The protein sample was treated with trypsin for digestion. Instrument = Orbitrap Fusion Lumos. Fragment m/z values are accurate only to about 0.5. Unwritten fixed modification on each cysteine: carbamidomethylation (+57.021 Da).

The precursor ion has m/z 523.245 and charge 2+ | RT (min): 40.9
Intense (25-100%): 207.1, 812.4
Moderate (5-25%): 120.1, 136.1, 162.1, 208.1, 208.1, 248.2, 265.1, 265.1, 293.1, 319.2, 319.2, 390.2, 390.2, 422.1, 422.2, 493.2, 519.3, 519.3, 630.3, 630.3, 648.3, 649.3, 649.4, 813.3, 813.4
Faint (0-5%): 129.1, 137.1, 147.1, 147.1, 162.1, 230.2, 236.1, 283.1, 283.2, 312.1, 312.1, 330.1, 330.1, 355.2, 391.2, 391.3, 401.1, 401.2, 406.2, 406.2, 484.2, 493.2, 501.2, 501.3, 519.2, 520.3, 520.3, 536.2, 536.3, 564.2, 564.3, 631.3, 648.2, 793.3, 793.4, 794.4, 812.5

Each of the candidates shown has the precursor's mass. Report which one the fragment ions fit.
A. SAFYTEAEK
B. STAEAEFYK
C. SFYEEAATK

Choice C, SFYEEAATK.

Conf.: 0.99
Fragment matches:
  147.1 y1
  248.2 y2
  319.2 y3
  390.2 y4
  519.3 y5
  648.3 y6
  406.2 y7++
  129.1 y1-H2O
  230.2 y2-H2O
  501.3 y5-H2O
  630.3 y6-H2O
  793.4 y7-H2O
  207.1 a2
  120.1 imm F
  136.1 imm Y
  391.2 y4 M+1
  520.3 y5 M+1
  649.3 y6 M+1